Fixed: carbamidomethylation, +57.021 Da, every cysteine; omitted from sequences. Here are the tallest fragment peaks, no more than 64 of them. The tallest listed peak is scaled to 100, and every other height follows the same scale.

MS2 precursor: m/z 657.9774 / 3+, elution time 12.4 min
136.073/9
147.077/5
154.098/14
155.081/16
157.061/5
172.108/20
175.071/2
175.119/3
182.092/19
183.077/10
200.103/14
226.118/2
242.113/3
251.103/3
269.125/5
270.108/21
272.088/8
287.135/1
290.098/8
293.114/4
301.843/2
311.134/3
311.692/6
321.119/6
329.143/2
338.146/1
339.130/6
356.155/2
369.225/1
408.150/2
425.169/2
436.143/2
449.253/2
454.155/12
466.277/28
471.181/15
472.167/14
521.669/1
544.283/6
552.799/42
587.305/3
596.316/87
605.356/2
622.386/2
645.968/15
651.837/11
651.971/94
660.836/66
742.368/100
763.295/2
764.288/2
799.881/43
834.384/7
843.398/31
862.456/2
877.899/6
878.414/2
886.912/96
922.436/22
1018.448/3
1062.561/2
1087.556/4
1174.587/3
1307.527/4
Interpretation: QASSDYESPQQERPPPR (confidence 99%)
Chemical formula: C82H126N26O31 | Theoretical neutral mass: 1970.9082 Da | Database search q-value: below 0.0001
Interpreted peaks: y1+ = 175.119; y3+ = 369.225; y4+ = 466.277; y5++ = 311.692; y9++ = 552.799; y10++ = 596.316; y11++ = 660.836; y12++ = 742.368; y13++ = 799.881; y14++ = 843.398; y15++ = 886.912; y16++ = 922.436; b2+ = 200.103; b3+ = 287.135; y4-NH3+ = 449.253; y5-NH3+ = 605.356; y7-NH3+ = 862.456; y9-NH3+ = 1087.556; y9-NH3++ = 544.283; y10-NH3+ = 1174.587; y10-H2O++ = 587.305; y11-H2O++ = 651.837; b2-H2O+ = 182.092; b2-NH3+ = 183.077; b3-H2O+ = 269.125; b3-NH3+ = 270.108; b4-H2O+ = 356.155; b5-H2O+ = 471.181; b5-NH3+ = 472.167; b7-H2O+ = 763.295; a2+ = 172.108; precursor-H2O+++ = 651.971; int(SS-CO) = 147.077; int(SS-H2O) = 157.061; int(SS) = 175.071; int(PQ) = 226.118; int(SSD-H2O) = 272.088; int(SSD) = 290.098; int(YE) = 293.114; Y immonium = 136.073

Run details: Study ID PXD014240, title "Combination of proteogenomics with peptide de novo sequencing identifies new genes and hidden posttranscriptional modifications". Origin (species): Sordaria macrospora. Conditions of this sample: strain: R19027 (wild type); genotype: wild type; genome: PRJNA391581; material: mycelium; time: 7 days; medium: BMM liquid medium; method: trypsin digestion, pH 8. Digestion enzyme: trypsin.